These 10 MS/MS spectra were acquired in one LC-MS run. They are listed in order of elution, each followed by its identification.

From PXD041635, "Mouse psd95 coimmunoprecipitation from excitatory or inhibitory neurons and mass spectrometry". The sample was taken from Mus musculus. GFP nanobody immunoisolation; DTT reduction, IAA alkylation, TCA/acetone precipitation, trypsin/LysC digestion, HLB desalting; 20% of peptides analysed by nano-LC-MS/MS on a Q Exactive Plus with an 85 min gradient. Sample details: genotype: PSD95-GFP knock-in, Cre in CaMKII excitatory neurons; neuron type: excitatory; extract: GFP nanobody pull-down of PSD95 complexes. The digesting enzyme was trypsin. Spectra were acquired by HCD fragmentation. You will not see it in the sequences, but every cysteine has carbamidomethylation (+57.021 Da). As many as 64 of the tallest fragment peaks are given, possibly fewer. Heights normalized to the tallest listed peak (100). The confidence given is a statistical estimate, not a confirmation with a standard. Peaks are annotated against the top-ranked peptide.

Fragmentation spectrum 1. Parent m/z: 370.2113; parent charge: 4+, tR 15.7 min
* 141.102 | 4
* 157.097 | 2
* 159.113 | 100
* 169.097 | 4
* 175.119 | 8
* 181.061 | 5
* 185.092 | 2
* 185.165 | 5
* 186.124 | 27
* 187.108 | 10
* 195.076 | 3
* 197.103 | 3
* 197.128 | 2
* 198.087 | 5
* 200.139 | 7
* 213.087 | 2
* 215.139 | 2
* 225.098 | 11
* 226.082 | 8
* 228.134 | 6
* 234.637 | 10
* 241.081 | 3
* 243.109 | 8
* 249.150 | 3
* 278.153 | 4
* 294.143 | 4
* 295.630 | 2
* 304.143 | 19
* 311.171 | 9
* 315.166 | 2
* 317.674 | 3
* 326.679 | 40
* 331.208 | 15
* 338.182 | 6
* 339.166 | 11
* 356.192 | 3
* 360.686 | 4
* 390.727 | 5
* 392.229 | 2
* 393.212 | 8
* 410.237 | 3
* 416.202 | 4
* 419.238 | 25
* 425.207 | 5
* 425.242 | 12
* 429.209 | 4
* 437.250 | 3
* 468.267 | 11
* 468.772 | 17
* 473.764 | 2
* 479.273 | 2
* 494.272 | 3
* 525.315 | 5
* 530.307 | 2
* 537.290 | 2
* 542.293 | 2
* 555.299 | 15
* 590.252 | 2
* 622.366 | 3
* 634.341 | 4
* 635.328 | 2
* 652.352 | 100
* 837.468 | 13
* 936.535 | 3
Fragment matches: 175.119 y(1) +R | 331.208 y(3) +GV | 468.267 y(4) +H | 234.637 y(4)++ | 555.299 y(5) +S | 278.153 y(5)++ | 652.352 y(6) +P | 326.679 y(6)++ | 390.727 y(7)++ +K | 837.468 y(8) +G | 419.238 y(8)++ | 936.535 y(9) +V | 468.772 y(9)++ | 525.315 y(10)++ +L | 187.108 b(2) +SV | 315.166 b(3) +Q | 429.209 b(4) +N | 542.293 b(5) +L | 537.290 y(5)-H2O | 634.341 y(6)-H2O | 635.328 y(6)-NH3 | 317.674 y(6)-H2O++ | 169.097 b(2)-H2O | 159.113 a(2) | 157.097 int(VG) | 185.092 int(PS) | 186.124 int(GK) | 197.103 int(SH-CO) | 200.139 int(VQ-CO) | 225.098 int(SH) | 228.134 int(VQ) | 243.109 int(QN) | 356.192 int(QNL)
Leading candidate: SVQNLVGKPSHGVR
Chance of being right: 0.99
Close rivals: none
Modifications: none | Calculated mass: 1476.8161 Da | Protein's organism: Mus musculus

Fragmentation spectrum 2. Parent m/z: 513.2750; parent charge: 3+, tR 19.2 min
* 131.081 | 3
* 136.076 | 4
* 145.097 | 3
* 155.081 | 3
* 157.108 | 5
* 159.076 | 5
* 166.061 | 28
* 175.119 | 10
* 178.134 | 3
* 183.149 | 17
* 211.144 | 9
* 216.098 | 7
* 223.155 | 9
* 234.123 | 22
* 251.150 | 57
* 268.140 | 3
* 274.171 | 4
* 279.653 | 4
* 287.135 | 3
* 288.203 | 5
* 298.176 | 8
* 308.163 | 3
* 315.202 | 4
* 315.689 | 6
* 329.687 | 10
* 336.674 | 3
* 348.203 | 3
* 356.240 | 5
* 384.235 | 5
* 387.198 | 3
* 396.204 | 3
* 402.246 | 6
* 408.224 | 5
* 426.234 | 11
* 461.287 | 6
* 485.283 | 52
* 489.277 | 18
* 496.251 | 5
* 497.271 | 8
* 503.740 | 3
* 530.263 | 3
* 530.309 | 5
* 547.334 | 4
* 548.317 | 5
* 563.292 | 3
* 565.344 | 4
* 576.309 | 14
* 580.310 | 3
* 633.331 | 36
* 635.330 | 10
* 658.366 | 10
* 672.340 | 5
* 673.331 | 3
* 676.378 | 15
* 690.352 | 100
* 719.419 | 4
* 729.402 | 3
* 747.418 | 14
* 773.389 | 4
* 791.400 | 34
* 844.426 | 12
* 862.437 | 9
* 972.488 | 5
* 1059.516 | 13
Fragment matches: 175.119 y(1) +R | 288.203 y(2) +I | 402.246 y(3) +N | 489.277 y(4) +S | 576.309 y(5) +S | 633.331 y(6) +G | 690.352 y(7) +G | 791.400 y(8) +T | 396.204 y(8)++ | 862.437 y(9) +A | 251.150 b(2) +IH | 348.203 b(3) +P | 461.287 b(4) +L | 548.317 b(5) +S | 676.378 b(6) +Q | 747.418 b(7) +A | 157.108 y(1)-H2O | 384.235 y(3)-H2O | 279.653 y(5)-H2O++ | 308.163 y(6)-H2O++ | 672.340 y(7)-H2O | 673.331 y(7)-NH3 | 336.674 y(7)-H2O++ | 773.389 y(8)-H2O | 387.198 y(8)-H2O++ | 844.426 y(9)-H2O | 972.488 y(10)-H2O | 1059.516 y(11)-H2O | 530.263 y(11)-H2O++ | 635.330 y(13)-H2O++ | 530.309 b(5)-H2O | 658.366 b(6)-H2O | 329.687 b(6)-H2O++ | 729.402 b(7)-H2O | 223.155 a(2) | 719.419 a(7) | 131.081 int(TG-CO) | 159.076 int(TG) | 183.149 int(PL-CO) | 211.144 int(PL) | 216.098 int(SQ) | 287.135 int(SQA) | 298.176 int(PLS) | 426.234 int(PLSQ) | 497.271 int(PLSQA)
Leading candidate: IHPLSQATGGSSNIR
Chance of being right: 0.99
Close rivals: none
Modifications: none | Calculated mass: 1536.8009 Da | Protein's organism: Mus musculus

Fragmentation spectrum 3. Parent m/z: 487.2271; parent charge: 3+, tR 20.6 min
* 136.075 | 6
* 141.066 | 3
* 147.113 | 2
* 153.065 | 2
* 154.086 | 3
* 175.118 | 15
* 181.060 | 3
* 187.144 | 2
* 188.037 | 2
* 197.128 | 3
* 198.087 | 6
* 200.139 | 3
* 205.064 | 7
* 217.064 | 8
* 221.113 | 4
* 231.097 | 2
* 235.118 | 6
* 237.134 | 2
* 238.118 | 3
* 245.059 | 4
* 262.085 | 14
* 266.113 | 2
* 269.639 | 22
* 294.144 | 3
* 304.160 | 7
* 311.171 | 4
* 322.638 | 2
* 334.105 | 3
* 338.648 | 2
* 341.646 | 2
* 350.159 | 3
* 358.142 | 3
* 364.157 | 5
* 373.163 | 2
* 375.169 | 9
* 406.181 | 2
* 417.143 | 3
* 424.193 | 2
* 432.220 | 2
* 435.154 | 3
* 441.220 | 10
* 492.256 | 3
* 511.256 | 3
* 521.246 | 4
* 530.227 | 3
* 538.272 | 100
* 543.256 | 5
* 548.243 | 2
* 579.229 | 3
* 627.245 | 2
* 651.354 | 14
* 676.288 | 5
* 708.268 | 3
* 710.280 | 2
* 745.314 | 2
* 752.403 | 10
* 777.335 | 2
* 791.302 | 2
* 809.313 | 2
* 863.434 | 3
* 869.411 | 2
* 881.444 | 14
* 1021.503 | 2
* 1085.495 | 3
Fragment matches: 175.118 y(1) +R | 304.160 y(2) +E | 441.220 y(3) +H | 221.113 y(3)++ | 538.272 y(4) +P | 269.639 y(4)++ | 651.354 y(5) +L | 752.403 y(6) +T | 881.444 y(7) +E | 1085.495 y(9) +GM(ox) | 543.256 y(9)++ | 262.085 b(2) +M(ox)N | 375.169 b(3) +I | 579.229 b(5) +GM(ox) | 708.268 b(6) +E | 809.313 b(7) +T | 424.193 y(3)-NH3 | 521.246 y(4)-NH3 | 863.434 y(7)-H2O | 432.220 y(7)-H2O++ | 1021.503 y(9)-CH4SO | 511.256 y(9)-CH4SO++ | 198.087 b(2)-CH4SO | 245.059 b(2)-NH3 | 311.171 b(3)-CH4SO | 358.142 b(3)-NH3 | 745.314 b(7)-CH4SO | 791.302 b(7)-H2O | 205.064 int(GM(ox)) | 231.097 int(ET) | 235.118 int(PH) | 334.105 int(GM(ox)E) | 364.157 int(PHE) | 435.154 int(GM(ox)ET)
Leading candidate: M(ox)NIGM(ox)ETLPHER
Chance of being right: 0.99
Close rivals: none
Modifications: oxidation on M1 and oxidation on M5 | Calculated mass: 1458.6595 Da

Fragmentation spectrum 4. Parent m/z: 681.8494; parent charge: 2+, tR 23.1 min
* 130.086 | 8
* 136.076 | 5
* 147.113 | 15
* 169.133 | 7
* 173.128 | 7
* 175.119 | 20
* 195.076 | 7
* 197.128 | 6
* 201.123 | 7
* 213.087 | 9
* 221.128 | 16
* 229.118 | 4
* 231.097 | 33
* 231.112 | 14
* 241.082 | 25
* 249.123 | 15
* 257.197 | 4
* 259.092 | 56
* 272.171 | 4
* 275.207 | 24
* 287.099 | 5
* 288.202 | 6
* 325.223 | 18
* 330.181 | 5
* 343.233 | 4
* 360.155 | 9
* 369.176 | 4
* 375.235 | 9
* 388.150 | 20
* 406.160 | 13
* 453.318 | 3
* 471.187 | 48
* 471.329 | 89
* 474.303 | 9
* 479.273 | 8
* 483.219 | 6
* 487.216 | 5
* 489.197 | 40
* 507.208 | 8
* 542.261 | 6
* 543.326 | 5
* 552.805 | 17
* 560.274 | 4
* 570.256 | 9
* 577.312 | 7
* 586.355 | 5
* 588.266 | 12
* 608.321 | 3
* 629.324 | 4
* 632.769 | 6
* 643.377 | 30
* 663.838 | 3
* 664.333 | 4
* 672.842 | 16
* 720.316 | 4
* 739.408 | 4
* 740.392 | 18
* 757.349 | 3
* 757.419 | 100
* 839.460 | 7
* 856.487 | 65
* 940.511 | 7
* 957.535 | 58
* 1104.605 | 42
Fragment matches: 147.113 y(1) +K | 275.207 y(2) +K | 471.329 y(4) +PV | 586.355 y(5) +D | 643.377 y(6) +G | 757.419 y(7) +N | 856.487 y(8) +V | 957.535 y(9) +T | 479.273 y(9)++ | 1104.605 y(10) +F | 552.805 y(10)++ | 259.092 b(2) +EE | 406.160 b(3) +F | 507.208 b(4) +T | 720.316 b(6) +VN | 130.086 y(1)-NH3 | 257.197 y(2)-H2O | 453.318 y(4)-H2O | 739.408 y(7)-H2O | 740.392 y(7)-NH3 | 839.460 y(8)-NH3 | 940.511 y(9)-NH3 | 608.321 y(11)-H2O++ | 241.082 b(2)-H2O | 388.150 b(3)-H2O | 489.197 b(4)-H2O | 588.266 b(5)-H2O | 231.097 a(2) | 672.842 parent-H2O++ | 169.133 int(PV-CO) | 173.128 int(TV-CO) | 197.128 int(PV) | 201.123 int(TV) | 213.087 int(DP) | 221.128 int(FT-CO) | 231.112 int(FT-H2O) | 249.123 int(FT) | 287.099 int(NGD) | 325.223 int(PVK) | 369.176 int(GDPV)
Leading candidate: EEFTVNGDPVKK
Chance of being right: 0.99
Close rivals: none
Modifications: none | Calculated mass: 1361.6827 Da | Protein's organism: Mus musculus

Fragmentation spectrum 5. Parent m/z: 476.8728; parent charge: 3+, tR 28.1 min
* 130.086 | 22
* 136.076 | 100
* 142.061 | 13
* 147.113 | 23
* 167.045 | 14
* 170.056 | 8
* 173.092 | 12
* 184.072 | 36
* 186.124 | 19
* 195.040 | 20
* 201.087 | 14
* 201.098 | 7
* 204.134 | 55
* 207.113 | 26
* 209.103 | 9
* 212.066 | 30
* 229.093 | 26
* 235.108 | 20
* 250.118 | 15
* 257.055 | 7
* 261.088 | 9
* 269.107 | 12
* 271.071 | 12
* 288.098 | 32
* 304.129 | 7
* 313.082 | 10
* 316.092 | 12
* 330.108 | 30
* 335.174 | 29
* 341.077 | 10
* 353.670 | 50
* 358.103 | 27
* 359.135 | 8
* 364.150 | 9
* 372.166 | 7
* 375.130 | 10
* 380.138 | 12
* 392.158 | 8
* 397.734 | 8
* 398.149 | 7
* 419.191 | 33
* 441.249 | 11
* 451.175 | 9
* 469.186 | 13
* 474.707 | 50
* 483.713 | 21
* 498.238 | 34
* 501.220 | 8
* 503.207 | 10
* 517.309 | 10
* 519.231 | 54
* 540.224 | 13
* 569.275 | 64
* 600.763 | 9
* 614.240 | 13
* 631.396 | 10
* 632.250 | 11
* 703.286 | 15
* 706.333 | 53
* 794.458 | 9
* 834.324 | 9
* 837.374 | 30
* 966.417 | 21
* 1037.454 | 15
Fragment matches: 147.113 y(1) +K | 204.134 y(2) +G | 335.174 y(3) +M | 498.238 y(4) +Y | 569.275 y(5) +A | 706.333 y(6) +H | 353.670 y(6)++ | 837.374 y(7) +M | 419.191 y(7)++ | 966.417 y(8) +E | 483.713 y(8)++ | 1037.454 y(9) +A | 519.231 y(9)++ | 600.763 y(10)++ +Y | 229.093 b(2) +NN | 392.158 b(3) +Y | 130.086 y(1)-NH3 | 186.124 y(2)-H2O | 474.707 y(8)-H2O++ | 212.066 b(2)-NH3 | 375.130 b(3)-NH3 | 201.098 a(2) | 173.092 int(AE-CO) | 201.087 int(AE) | 207.113 int(YA-CO) | 209.103 int(HA) | 235.108 int(YA) | 269.107 int(MH) | 364.150 int(YAE) | 372.166 int(HAY) | 380.138 int(EMH-H2O) | 398.149 int(EMH) | 469.186 int(AEMH) | 503.207 int(MHAY) | 136.076 imm Y
Leading candidate: NNYAEMHAYMGK
Chance of being right: 0.99
Close rivals: none
Modifications: none | Calculated mass: 1427.5962 Da | Protein's organism: Mus musculus

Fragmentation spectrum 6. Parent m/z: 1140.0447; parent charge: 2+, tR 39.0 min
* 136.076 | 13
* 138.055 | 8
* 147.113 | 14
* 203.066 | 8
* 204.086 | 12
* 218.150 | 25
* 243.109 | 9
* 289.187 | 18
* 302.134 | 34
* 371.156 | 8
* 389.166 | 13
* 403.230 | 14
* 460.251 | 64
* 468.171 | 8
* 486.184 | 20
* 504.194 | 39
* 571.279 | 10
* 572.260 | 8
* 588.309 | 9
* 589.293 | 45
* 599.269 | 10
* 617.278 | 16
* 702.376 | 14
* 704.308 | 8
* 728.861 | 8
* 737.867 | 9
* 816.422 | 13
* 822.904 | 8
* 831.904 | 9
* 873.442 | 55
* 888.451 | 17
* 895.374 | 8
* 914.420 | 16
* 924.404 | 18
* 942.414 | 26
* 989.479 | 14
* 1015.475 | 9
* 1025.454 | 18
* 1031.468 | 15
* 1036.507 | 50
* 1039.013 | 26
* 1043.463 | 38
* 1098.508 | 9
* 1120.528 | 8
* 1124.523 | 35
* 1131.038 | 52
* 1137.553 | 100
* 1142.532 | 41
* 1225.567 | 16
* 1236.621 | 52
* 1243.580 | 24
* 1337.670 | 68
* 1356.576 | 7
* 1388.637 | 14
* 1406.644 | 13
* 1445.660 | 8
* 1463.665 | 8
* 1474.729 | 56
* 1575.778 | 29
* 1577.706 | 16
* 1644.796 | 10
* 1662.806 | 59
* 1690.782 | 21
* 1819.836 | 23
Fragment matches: 147.113 y(1) +K | 218.150 y(2) +A | 289.187 y(3) +A | 403.230 y(4) +N | 460.251 y(5) +G | 589.293 y(6) +E | 702.376 y(7) +I | 816.422 y(8) +N | 873.442 y(9) +G | 1036.507 y(10) +Y | 1137.553 y(11) +T | 1236.621 y(12) +V | 1337.670 y(13) +T | 1474.729 y(14) +H | 737.867 y(14)++ | 1575.778 y(15) +T | 1662.806 y(16) +S | 831.904 y(16)++ | 888.451 y(17)++ +I | 989.479 y(19)++ +SD | 1039.013 y(20)++ +V | 203.066 b(2) +SD | 302.134 b(3) +V | 389.166 b(4) +S | 504.194 b(5) +D | 617.278 b(6) +I | 704.308 b(7) +S | 942.414 b(9) +TH | 1043.463 b(10) +T | 1142.532 b(11) +V | 1243.580 b(12) +T | 1406.644 b(13) +Y | 1463.665 b(14) +G | 1577.706 b(15) +N | 1690.782 b(16) +I | 1819.836 b(17) +E | 1031.468 b(20)++ +GNA | 571.279 y(6)-H2O | 1120.528 y(11)-NH3 | 728.861 y(14)-H2O++ | 1644.796 y(16)-H2O | 822.904 y(16)-H2O++ | 371.156 b(4)-H2O | 486.184 b(5)-H2O | 599.269 b(6)-H2O | 924.404 b(9)-H2O | 1025.454 b(10)-H2O | 1124.523 b(11)-H2O | 1225.567 b(12)-H2O | 1388.637 b(13)-H2O | 1445.660 b(14)-H2O | 914.420 a(9) | 1015.475 a(10) | 1131.038 parent-H2O++ | 243.109 int(GNA) | 136.076 imm Y
Leading candidate: SDVSDISTHTVTYGNIEGNAAK
Chance of being right: 0.99
Close rivals: none
Modifications: none | Calculated mass: 2278.0713 Da | Protein's organism: Mus musculus

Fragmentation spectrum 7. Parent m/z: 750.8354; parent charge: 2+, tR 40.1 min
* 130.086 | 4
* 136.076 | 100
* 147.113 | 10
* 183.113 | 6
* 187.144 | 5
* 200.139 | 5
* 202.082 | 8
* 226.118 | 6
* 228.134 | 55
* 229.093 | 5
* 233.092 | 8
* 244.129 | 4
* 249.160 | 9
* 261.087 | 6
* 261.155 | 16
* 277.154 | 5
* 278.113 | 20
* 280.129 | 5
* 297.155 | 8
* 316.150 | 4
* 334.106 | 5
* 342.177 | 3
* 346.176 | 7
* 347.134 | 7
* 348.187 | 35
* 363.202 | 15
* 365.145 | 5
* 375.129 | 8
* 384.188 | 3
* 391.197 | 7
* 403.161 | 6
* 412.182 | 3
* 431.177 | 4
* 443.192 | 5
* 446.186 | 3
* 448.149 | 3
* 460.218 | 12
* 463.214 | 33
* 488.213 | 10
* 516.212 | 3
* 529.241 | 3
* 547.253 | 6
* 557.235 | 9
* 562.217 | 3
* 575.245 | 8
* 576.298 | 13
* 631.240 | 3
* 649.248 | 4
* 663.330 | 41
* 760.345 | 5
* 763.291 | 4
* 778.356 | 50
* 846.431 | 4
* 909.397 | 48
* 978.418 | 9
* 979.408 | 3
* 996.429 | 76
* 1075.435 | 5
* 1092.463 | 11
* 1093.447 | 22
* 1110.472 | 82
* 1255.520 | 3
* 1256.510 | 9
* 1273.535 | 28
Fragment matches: 147.113 y(1) +K | 261.155 y(2) +N | 348.187 y(3) +S | 463.214 y(4) +D | 576.298 y(5) +L | 663.330 y(6) +S | 778.356 y(7) +D | 909.397 y(8) +M | 996.429 y(9) +S | 1110.472 y(10) +N | 1273.535 y(11) +Y | 228.134 b(3) +GGL | 391.197 b(4) +Y | 130.086 y(1)-NH3 | 244.129 y(2)-NH3 | 446.186 y(4)-NH3 | 760.345 y(7)-H2O | 978.418 y(9)-H2O | 979.408 y(9)-NH3 | 1092.463 y(10)-H2O | 1093.447 y(10)-NH3 | 1255.520 y(11)-H2O | 1256.510 y(11)-NH3 | 488.213 b(5)-NH3 | 575.245 b(6)-NH3 | 200.139 a(3) | 363.202 a(4) | 202.082 int(NS) | 249.160 int(LY-CO) | 277.154 int(LY) | 278.113 int(YN) | 316.150 int(DSL) | 334.106 int(SMD) | 347.134 int(YNS-H2O) | 365.145 int(YNS) | 431.177 int(DSLD) | 448.149 int(NSMD) | 136.076 imm Y
Leading candidate: GGLYNSMDSLDSNK
Chance of being right: 0.99
Close rivals: none
Modifications: none | Calculated mass: 1499.6562 Da | Protein's organism: Mus musculus

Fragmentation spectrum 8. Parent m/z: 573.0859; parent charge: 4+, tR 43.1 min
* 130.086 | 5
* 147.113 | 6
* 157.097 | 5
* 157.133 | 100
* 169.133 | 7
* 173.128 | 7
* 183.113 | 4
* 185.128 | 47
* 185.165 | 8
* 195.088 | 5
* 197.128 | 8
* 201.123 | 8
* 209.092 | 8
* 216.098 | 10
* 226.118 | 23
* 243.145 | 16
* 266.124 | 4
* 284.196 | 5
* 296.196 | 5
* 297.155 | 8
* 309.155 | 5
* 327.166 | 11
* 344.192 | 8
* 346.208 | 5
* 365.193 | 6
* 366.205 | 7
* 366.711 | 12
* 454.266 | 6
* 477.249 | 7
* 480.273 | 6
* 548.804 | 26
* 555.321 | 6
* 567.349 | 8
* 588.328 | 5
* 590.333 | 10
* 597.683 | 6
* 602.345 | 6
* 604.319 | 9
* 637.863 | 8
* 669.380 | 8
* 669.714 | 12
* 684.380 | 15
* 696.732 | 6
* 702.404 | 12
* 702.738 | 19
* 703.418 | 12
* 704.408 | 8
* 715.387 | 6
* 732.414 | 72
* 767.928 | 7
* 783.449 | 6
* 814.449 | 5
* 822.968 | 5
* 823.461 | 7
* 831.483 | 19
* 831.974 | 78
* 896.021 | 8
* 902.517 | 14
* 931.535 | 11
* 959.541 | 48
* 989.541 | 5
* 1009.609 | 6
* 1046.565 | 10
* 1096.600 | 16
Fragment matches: 147.113 y(1) +K | 732.414 y(6) | 366.711 y(6)++ | 831.483 y(7) +V | 902.517 y(8) +A | 959.541 y(9) +G | 480.273 y(9)++ | 1096.600 y(10) +H | 548.804 y(10)++ | 366.205 y(10)+++ | 684.380 y(13)++ +SAL | 783.449 y(15)++ +VV | 831.974 y(16)++ +P | 896.021 y(17)++ +K | 597.683 y(17)+++ | 669.380 y(19)+++ +TN | 702.404 y(20)+++ +V | 185.128 b(2) +AL | 284.196 b(3) +V | 1009.609 b(10) | 130.086 y(1)-NH3 | 715.387 y(6)-NH3 | 814.449 y(7)-NH3 | 822.968 y(16)-H2O++ | 823.461 y(16)-NH3++ | 157.133 a(2) | 169.133 int(PV-CO) | 173.128 int(VT-CO) | 183.113 int(VT-H2O) | 195.088 int(HG) | 197.128 int(PV) | 201.123 int(VT) | 216.098 int(TN) | 243.145 int(NK) | 266.124 int(HGA) | 296.196 int(PVV) | 344.192 int(TNK) | 365.193 int(HGAV) | 454.266 int(PVVSA) | 567.349 int(PVVSAL) | 669.714 y(19)+++ 13C | 702.738 y(20)+++ 13C
Leading candidate: ALVTNKPVVSALHGAVPGRFQK
Chance of being right: 0.99
Close rivals: none
Modifications: none | Calculated mass: 2288.3117 Da | Protein's organism: Mus musculus

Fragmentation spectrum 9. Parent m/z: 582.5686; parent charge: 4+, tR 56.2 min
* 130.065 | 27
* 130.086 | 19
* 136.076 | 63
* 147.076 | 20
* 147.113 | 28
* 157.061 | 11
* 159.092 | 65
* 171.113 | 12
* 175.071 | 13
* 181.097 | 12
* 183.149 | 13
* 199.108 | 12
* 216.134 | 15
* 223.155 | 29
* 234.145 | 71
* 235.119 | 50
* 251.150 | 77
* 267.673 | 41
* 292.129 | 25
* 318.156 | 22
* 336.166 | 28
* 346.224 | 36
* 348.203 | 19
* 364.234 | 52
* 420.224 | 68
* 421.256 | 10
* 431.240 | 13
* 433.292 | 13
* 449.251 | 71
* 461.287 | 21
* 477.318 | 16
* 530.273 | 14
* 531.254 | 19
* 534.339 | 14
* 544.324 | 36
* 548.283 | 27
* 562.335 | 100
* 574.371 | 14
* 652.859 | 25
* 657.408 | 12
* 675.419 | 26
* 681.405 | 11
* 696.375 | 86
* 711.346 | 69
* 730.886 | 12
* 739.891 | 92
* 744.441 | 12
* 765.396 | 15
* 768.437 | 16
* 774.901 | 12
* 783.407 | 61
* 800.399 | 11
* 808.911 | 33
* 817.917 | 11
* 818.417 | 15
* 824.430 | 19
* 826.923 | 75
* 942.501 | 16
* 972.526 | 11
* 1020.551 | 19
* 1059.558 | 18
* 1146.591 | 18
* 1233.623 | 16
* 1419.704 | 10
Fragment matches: 147.113 y(1) +K | 234.145 y(2) +S | 420.224 y(3) +W | 548.283 y(4) +Q | 711.346 y(5) +Y | 824.430 y(6) +I | 1020.551 y(8) +PV | 652.859 y(10)++ +QR | 696.375 y(11)++ +S | 739.891 y(12)++ +S | 783.407 y(13)++ +S | 826.923 y(14)++ +S | 199.108 b(2) +TP | 336.166 b(3) +H | 449.251 b(4) +L | 562.335 b(5) +I | 675.419 b(6) +L | 130.086 y(1)-NH3 | 216.134 y(2)-H2O | 530.273 y(4)-H2O | 531.254 y(4)-NH3 | 730.886 y(12)-H2O++ | 774.901 y(13)-NH3++ | 817.917 y(14)-H2O++ | 818.417 y(14)-NH3++ | 181.097 b(2)-H2O | 318.156 b(3)-H2O | 431.240 b(4)-H2O | 544.324 b(5)-H2O | 657.408 b(6)-H2O | 744.441 b(7)-H2O | 171.113 a(2) | 421.256 a(4) | 534.339 a(5) | 147.076 int(SS-CO) | 157.061 int(SS-H2O) | 175.071 int(SS) | 223.155 int(HL-CO) | 235.119 int(PH) | 251.150 int(HL) | 292.129 int(YQ) | 348.203 int(PHL) | 364.234 int(HLI) | 461.287 int(PHLI) | 477.318 int(HLIL) | 574.371 int(PHLIL) | 136.076 imm Y | 159.092 imm W
Leading candidate: TPHLILSSSSQRPVIYQWSK
Chance of being right: 0.99
Close rivals: none
Modifications: none | Calculated mass: 2326.2434 Da | Protein's organism: Mus musculus

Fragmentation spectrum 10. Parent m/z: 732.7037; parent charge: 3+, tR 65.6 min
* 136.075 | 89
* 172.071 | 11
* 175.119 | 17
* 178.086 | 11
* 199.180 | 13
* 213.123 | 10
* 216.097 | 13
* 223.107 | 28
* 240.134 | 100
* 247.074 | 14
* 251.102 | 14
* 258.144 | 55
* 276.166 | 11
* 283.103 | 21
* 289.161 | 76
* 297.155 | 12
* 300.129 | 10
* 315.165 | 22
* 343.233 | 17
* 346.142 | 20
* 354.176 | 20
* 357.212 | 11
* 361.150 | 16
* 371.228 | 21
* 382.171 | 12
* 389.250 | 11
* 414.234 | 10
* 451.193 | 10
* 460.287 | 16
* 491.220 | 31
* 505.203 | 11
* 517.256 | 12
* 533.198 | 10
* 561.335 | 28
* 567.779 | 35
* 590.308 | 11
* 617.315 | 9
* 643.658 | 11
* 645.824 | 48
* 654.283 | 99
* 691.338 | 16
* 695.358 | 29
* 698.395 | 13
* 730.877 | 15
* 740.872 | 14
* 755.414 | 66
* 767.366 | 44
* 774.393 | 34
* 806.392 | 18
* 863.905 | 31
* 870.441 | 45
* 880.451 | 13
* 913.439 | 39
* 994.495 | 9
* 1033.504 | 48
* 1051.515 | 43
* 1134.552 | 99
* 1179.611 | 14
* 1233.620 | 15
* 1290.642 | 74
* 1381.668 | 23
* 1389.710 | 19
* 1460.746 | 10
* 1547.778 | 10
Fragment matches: 175.119 y(1) +R | 289.161 y(2) +N | 491.220 y(4) +SD | 654.283 y(5) +Y | 767.366 y(6) +I | 880.451 y(7) +L | 994.495 y(8) +N | 1051.515 y(9) +G | 1179.611 y(10) +K | 590.308 y(10)++ | 1381.668 y(12) +SD | 691.338 y(12)++ | 740.872 y(13)++ +V | 806.392 y(14)++ +M | 863.905 y(15)++ +D | 913.439 y(16)++ +V | 258.144 b(3) +GSL | 371.228 b(4) +I | 1033.504 y(9)-H2O | 517.256 y(9)-H2O++ | 240.134 b(3)-H2O | 343.233 a(4) | 172.071 int(GN) | 223.107 int(YS-CO) | 247.074 int(DM) | 251.102 int(YS) | 346.142 int(VDM) | 136.075 imm Y
Leading candidate: GSLIVDMVSDKGNLIYSDNR
Chance of being right: 0.99
Close rivals: none
Modifications: none | Calculated mass: 2195.0892 Da | Protein's organism: Mus musculus